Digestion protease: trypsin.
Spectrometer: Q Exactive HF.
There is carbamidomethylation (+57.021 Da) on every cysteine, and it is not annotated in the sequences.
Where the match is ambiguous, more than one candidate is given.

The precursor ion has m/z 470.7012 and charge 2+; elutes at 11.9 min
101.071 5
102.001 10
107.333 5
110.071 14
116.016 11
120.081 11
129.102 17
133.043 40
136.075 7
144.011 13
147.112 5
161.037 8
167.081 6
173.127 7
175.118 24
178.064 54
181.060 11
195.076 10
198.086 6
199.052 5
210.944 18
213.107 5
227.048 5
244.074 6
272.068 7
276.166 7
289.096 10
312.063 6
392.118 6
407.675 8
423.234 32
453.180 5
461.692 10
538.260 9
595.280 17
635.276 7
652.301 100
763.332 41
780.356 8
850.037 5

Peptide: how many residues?
Residues: 8.

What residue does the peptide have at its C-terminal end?
The residue is arginine (R).

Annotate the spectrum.
| m/z | ion |
|---|---|
| 101.071 | Imm-Q |
| 120.081 | Imm-F |
| 133.043 | a1 |
| 175.118 | y1 |
| 272.068 | b2-17 |
| 276.166 | y2 |
| 289.096 | b2 |
| 423.234 | y3 |
| 461.692 | prec-18^2 |
| 538.260 | y4 |
| 595.280 | y5 |
| 635.276 | y6-17 |
| 652.301 | y6 |
| 763.332 | y7-17 |
| 780.356 | y7 |

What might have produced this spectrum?
CQGGDFTR
Match confidence: 99%

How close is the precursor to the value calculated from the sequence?
A theoretical m/z of 470.7007 puts the error at +1.0 ppm.